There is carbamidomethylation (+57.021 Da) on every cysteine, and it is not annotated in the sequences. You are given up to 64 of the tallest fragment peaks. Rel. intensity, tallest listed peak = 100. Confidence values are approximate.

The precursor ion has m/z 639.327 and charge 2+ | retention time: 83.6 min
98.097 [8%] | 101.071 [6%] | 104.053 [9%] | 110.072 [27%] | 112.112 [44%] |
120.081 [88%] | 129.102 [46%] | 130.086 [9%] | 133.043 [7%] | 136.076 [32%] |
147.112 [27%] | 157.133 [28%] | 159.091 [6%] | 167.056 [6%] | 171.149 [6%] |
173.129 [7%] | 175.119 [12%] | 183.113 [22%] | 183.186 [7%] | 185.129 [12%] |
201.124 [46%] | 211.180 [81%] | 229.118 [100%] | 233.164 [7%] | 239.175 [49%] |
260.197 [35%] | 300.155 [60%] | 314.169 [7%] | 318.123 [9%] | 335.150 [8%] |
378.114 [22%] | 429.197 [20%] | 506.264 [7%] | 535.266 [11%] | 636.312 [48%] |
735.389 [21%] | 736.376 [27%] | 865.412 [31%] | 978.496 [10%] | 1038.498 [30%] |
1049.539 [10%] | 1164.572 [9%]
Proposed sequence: IDALEVMMDIK
Reliability: 0.99
Lower-ranked matches: none
Mods: none
Molecular formula: C55H96N12O18S2
Calculated monoisotopic mass: 1276.6407 Da
Intensity explained: 45%
Cleavages seen: 8 of 10
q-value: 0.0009
Protein's organism: Dreissena polymorpha
Measured neutral mass: 1276.639 Da
Annotated peaks: y1 at 147.112 | y2 at 260.197 | y4 at 506.264 | y6 at 736.376 | y7 at 865.412 | y8 at 978.496 | y9 at 1049.539 | y10 at 1164.572 | b2 at 229.118 | b3 at 300.155 | y1-H2O at 129.102 | y1-NH3 at 130.086 | a2 at 201.124 | internal ALE at 314.169 | internal MMD at 378.114 | internal DALE at 429.197 | Imm-M at 104.053

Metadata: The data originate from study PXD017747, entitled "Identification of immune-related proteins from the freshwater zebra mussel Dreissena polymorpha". The sample under study is from Dreissena polymorpha. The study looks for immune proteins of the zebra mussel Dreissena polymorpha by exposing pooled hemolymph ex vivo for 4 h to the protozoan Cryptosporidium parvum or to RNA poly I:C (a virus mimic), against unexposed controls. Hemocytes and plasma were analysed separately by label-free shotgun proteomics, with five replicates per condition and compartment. Enzyme used for proteolysis: trypsin. Instrument of acquisition: Q Exactive HF.